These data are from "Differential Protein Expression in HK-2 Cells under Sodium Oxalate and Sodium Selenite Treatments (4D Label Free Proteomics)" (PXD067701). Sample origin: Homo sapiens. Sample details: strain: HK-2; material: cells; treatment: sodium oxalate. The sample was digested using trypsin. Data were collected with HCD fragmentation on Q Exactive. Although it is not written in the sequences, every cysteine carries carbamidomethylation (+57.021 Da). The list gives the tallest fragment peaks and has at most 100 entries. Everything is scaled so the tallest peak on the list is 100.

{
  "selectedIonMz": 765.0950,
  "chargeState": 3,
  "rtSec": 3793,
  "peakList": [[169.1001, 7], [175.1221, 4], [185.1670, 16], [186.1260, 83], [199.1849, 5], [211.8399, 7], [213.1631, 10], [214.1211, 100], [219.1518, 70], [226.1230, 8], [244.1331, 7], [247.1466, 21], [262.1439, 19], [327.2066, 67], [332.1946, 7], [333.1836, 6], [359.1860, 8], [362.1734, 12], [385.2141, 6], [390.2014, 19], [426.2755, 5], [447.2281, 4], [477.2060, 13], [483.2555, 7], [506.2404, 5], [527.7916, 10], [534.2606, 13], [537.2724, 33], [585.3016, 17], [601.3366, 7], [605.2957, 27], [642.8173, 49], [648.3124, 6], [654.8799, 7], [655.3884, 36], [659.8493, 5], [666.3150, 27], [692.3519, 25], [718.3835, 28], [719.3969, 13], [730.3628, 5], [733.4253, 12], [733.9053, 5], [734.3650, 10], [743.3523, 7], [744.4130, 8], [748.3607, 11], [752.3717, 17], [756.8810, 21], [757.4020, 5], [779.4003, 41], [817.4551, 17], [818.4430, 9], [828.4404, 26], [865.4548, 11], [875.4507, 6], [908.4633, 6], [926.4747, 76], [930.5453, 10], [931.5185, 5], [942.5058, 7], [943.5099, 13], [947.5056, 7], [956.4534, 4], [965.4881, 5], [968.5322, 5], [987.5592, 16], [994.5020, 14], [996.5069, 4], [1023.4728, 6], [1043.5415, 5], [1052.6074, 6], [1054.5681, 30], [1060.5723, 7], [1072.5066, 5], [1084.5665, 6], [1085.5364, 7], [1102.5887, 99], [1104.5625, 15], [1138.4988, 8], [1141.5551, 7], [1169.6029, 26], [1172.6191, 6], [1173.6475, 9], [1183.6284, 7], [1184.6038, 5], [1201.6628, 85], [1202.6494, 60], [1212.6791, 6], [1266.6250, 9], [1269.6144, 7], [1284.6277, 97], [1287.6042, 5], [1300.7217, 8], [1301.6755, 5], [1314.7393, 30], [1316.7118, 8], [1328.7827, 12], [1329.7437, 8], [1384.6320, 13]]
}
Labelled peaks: 262.1439 y2+ +DK, 828.4404 y7+, 965.4881 y8+ +H, 483.2555 y8++, 1052.6074 b9+, 1328.7827 b11+ +YI, 733.4253 b12++ +H, 244.1331 y2-H2O+, 947.5056 y8-H2O+, 1060.5723 y9-H2O+
Match: LKRPIELSDYIHPVCLPDK [fairly high, 90%]
Modifications: only the fixed ones | Formula: C104H169N27O29S | Share of listed intensity explained: 6% | Protein: Prothrombin (F2, P00735) | Location: 471-489 | Taxon: Bos taurus | Neutral mass: 2292.263 Da | Order not shown by the fragments: L1-D9, Y10-I11, P13-P17, D18-K19